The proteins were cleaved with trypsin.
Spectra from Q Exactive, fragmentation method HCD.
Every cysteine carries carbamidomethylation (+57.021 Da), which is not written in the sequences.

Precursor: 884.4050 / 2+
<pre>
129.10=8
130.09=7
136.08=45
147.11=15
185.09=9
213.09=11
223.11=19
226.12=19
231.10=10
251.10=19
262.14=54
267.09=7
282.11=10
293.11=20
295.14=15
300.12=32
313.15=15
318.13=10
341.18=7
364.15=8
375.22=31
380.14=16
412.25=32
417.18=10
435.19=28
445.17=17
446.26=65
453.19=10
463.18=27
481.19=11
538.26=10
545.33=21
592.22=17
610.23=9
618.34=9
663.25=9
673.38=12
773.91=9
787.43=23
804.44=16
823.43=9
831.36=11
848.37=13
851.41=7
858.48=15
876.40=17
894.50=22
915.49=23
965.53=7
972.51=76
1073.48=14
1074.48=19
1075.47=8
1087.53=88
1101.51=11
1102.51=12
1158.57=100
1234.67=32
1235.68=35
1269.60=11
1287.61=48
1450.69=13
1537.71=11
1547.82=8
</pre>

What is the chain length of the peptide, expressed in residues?
Number of residues: 17.

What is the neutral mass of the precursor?
1766.795 Da, which is the difference m/z − 1.00728 multiplied by 2.

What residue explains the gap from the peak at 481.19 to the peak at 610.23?
For a gap of 129.04, the match is glutamate (E), with residue mass 129.04.

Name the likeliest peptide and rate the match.
* ETSYEADGGANQVAIDK 0.99

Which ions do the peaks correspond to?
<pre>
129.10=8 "y1-H2O"
130.09=7 "y1-NH3"
136.08=45 "immonium Y"
147.11=15 "y1"
185.09=9 "?"
213.09=11 "b2-H2O"
223.11=19 "internal SY-CO"
226.12=19 "?"
231.10=10 "b2"
251.10=19 "internal SY"
262.14=54 "y2"
267.09=7 "?"
282.11=10 "?"
293.11=20 "internal YE"
295.14=15 "?"
300.12=32 "b3-H2O"
313.15=15 "?"
318.13=10 "b3"
341.18=7 "?"
364.15=8 "internal YEA"
375.22=31 "y3"
380.14=16 "internal SYE"
412.25=32 "internal QVAI"
417.18=10 "?"
435.19=28 "?"
445.17=17 "?"
446.26=65 "y4"
453.19=10 "a4"
463.18=27 "b4-H2O"
481.19=11 "b4"
538.26=10 "?"
545.33=21 "y5"
592.22=17 "b5-H2O"
610.23=9 "b5"
618.34=9 "?"
663.25=9 "b6-H2O"
673.38=12 "y6"
773.91=9 "?"
787.43=23 "y7"
804.44=16 "?"
823.43=9 "?"
831.36=11 "?"
848.37=13 "?"
851.41=7 "?"
858.48=15 "?"
876.40=17 "?"
894.50=22 "?"
915.49=23 "y9"
965.53=7 "?"
972.51=76 "y10"
1073.48=14 "?"
1074.48=19 "?"
1075.47=8 "?"
1087.53=88 "y11"
1101.51=11 "?"
1102.51=12 "?"
1158.57=100 "y12"
1234.67=32 "?"
1235.68=35 "?"
1269.60=11 "y13-H2O"
1287.61=48 "y13"
1450.69=13 "?"
1537.71=11 "y15"
1547.82=8 "?"
</pre>

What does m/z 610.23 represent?
It is b5 at m/z 610.23: the first 5 residues (ETSYE), charge 1+.

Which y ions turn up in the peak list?
y1, y2, y3, y4, y5, y6, y7, y9, y10, y11, y12, y13 and y15.

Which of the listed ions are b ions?
b2, b3, b4 and b5.